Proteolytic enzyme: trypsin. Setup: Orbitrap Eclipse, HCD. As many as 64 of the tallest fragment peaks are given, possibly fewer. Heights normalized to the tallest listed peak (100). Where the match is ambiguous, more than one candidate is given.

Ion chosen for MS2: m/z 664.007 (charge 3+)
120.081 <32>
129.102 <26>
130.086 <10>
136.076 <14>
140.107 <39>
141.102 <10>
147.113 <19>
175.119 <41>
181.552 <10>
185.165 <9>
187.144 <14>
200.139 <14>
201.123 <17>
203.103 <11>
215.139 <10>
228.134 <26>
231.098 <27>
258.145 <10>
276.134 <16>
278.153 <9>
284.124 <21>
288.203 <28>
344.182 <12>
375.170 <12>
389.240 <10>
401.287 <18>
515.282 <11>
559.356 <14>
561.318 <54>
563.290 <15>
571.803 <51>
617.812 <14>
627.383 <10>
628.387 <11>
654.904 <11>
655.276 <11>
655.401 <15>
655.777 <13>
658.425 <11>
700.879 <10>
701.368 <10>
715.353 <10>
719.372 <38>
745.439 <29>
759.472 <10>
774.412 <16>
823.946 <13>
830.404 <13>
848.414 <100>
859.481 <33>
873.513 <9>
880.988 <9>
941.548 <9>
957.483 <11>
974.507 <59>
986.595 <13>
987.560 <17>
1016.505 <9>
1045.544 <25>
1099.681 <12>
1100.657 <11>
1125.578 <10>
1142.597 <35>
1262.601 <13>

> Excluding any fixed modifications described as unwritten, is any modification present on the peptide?
Yes, the peptide bears propionylation on K13 and carbamidomethylation on C14.

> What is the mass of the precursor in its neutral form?
A neutral mass of 1988.999 Da follows from (m/z − 1.00728) × 3.

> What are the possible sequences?
#1 KGTVEGFEPADNK(prop)C(cam)LLR 0.90

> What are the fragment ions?
120.081 F immonium | 175.119 y1 | 201.123 int(TV) | 258.145 b5 2+ | 284.124 int(PAD) | 288.203 y2 | 401.287 y3 | 515.282 b5 | 561.318 y4 | 563.290 y9-NH3 2+ | 571.803 y9 2+ | 701.368 b7-H2O | 715.353 b13 2+ | 719.372 b7 | 745.439 y5 | 830.404 b8-H2O | 848.414 b8 | 859.481 y6 | 957.483 y7-NH3 | 974.507 y7 | 1016.505 b10 | 1045.544 y8 | 1125.578 y9-NH3 | 1142.597 y9

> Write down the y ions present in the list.
y1, y2, y3, y4, y5, y6, y7, y8 and y9.